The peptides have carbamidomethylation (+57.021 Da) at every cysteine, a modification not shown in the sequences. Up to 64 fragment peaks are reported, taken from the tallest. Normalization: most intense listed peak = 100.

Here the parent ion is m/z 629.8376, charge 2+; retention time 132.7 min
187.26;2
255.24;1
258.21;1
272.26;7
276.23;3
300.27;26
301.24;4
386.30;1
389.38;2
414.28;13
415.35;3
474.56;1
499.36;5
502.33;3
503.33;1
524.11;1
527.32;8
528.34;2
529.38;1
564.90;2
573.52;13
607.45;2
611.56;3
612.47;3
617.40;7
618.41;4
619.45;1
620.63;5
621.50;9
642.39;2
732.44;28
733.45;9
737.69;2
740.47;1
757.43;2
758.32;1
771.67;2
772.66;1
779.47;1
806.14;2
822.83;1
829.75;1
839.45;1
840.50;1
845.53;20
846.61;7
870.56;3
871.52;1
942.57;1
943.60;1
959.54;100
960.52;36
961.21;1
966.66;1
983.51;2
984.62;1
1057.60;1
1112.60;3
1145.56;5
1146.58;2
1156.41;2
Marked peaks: 272.26: a2 | 276.23: y2 | 300.27: b2 | 389.38: y3 | 414.28: b3 | 415.35: b3 13C | 499.36: a4 | 502.33: y4 | 503.33: y4 13C | 527.32: b4 | 528.34: b4 13C | 573.52: y9^2+ | 617.40: y5 | 618.41: y5 13C | 642.39: b5 | 732.44: y6 | 733.45: y6 13C | 757.43: b6 | 758.32: b6 13C | 845.53: y7 | 846.61: y7 13C | 870.56: b7 | 871.52: b7 13C | 959.54: y8 | 960.52: y8 13C | 983.51: b8 | 984.62: b8 13C | 1112.60: b9 | 1145.56: y9 | 1146.58: y9 13C
Peptide: IWNIDDLIEK
Match confidence: firm
Lower-ranked matches: none in contention
Modified residues: none
Formula: C58H91N13O18
Mass error: +0.1 ppm
Intensity explained: 84%
Backbone bonds with an ion: 9 of 9
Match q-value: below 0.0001
Observed mass: 1257.661 Da
Residues whose order the peaks leave open: none

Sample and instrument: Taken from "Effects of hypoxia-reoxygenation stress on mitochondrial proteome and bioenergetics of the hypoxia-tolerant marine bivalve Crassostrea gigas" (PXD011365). The specimen is from Magallana gigas. Experimental condition: material: gill mitochondria; extract: phosphoprotein-enriched mitochondrial proteins. The digestion used trypsin. The fragments were produced by CID. Fragment m/z values are accurate only to about 0.5.